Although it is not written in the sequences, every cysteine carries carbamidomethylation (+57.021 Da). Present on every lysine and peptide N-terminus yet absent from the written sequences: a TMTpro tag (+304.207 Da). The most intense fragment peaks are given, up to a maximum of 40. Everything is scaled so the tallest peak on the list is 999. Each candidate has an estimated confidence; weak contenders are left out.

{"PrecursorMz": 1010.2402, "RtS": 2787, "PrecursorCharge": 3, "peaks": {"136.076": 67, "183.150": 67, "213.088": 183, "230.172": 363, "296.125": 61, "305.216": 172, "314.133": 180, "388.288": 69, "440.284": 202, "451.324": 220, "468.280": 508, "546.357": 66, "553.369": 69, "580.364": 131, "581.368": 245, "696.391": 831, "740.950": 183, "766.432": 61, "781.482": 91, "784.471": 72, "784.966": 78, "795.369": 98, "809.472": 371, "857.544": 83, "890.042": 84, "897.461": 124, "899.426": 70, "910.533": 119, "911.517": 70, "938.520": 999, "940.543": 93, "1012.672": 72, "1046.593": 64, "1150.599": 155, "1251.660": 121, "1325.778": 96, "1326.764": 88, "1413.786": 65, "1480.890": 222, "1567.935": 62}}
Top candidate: YIDLEPDTPLSPEELKEK, 99%
Molecular formula: C119[13C]21H225N23[15N]6O43; Bonds covered: 12 of 17; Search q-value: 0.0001; Stretches of unproven order: P6-D7, P9-L10, P12-L15
Ions assigned:
* 451.324 = y1 +K
* 580.364 = y2 +E
* 1012.672 = y3 +K
* 1480.890 = y7
* 740.950 = y7 2+
* 1567.935 = y8 +S
* 784.471 = y8 2+
* 468.280 = b1 +Y
* 581.368 = b2 +I
* 696.391 = b3 +D
* 809.472 = b4 +L
* 938.520 = b5 +E
* 1150.599 = b7 +PD
* 1251.660 = b8 +T
* 440.284 = a1
* 553.369 = a2
* 781.482 = a4
* 213.088 = PD internal
* 296.125 = PDT-H2O internal
* 314.133 = PDT internal
* 136.076 = Imm-Y
* 305.216 = whole tag
* 784.966 = y8 2+ isotope

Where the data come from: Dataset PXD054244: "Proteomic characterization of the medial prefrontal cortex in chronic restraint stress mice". The sample was obtained from Mus musculus. Sample conditions: material: medial prefrontal cortex. The digestion used trypsin. Note that the instrument was Orbitrap Fusion Lumos.